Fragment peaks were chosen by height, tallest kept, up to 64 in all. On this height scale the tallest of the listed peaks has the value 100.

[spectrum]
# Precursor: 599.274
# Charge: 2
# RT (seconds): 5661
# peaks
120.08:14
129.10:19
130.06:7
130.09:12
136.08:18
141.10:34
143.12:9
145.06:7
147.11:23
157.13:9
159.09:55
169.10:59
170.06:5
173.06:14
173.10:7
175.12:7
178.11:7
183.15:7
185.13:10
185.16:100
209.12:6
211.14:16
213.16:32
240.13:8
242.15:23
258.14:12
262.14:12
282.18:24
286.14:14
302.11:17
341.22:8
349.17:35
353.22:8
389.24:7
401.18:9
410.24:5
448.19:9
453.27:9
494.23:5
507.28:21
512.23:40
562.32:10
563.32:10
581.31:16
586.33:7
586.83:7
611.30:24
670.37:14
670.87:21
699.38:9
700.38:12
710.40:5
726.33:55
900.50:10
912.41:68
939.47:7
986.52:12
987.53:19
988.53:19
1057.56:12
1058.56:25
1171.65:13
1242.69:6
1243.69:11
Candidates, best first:
#1 DGLWDVYSDK [almost certain, 99%]
Formula: C54H76N12O19
Order not fixed by the main ion series: D1-G2
Peak labels:
  147.11 y1
  262.14 y2
  349.17 y3
  512.23 y4
  611.30 y5
  726.33 y6
  912.41 y7
  173.06 b2
  286.14 b3
  129.10 y1-H2O
  130.09 y1-NH3
  494.23 y4-H2O
  448.19 y7-NH3++
  145.06 a2
  258.14 a3
  401.18 int(WDV)
  136.08 Y immonium
  159.09 W immonium
Looks chimeric with: VIAGLPALASSLHSSQLK/3 at m/z 598.01, with b2 213.16, b4 341.22, y5 562.32, y6 699.38, y9 986.52, y10 1057.56

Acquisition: Biological source: Marchantia polymorpha. Cleavage enzyme: trypsin. Acquisition: HCD on Orbitrap Exploris 480.